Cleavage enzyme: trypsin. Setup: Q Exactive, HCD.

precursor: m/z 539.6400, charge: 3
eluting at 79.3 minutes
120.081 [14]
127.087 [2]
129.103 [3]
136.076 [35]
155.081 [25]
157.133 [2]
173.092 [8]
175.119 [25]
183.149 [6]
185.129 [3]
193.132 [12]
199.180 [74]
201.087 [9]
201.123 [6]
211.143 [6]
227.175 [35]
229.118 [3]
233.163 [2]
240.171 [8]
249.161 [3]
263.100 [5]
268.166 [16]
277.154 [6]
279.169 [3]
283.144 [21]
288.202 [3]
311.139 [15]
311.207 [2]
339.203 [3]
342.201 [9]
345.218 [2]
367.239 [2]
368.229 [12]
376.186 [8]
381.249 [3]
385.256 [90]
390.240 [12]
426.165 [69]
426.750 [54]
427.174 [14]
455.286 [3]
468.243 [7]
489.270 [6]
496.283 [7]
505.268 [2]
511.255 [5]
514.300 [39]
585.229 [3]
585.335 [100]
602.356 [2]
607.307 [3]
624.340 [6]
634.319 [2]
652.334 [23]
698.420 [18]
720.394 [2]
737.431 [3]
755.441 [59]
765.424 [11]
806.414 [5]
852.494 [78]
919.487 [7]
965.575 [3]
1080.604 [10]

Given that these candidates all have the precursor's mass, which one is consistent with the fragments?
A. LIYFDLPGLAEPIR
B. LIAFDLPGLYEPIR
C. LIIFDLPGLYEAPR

A, sequence LIYFDLPGLAEPIR. b and y ions with a match: 17 for A, 6 for B and 3 for C.

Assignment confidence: 99%
What each peak is:
120.081 → F immonium
127.087 → int. PG-28
136.076 → Y immonium
155.081 → int. PG
157.133 → int. LA-28
173.092 → int. AE-28
175.119 → y1
183.149 → int. LP-28
185.129 → int. LA
193.132 → y3^2
199.180 → a2
201.087 → int. AE
201.123 → int. DL-28
211.143 → int. LP
227.175 → b2
229.118 → int. DL
249.161 → int. IY-28
263.100 → int. FD
268.166 → int. LPG
277.154 → int. IY
283.144 → int. YF-28
288.202 → y2
311.139 → int. YF
339.203 → int. PGLA
368.229 → y3-17
376.186 → int. FDL
381.249 → int. LPGL
385.256 → y3
390.240 → b3
426.165 → int. YFD
426.750 → y8^2
468.243 → int. PGLAE
496.283 → y4-18
514.300 → y4
585.335 → y5
624.340 → a5
634.319 → b5-18
652.334 → b5
698.420 → y6
737.431 → y7-18
755.441 → y7
765.424 → b6
852.494 → y8
919.487 → b8
965.575 → y9
1080.604 → y10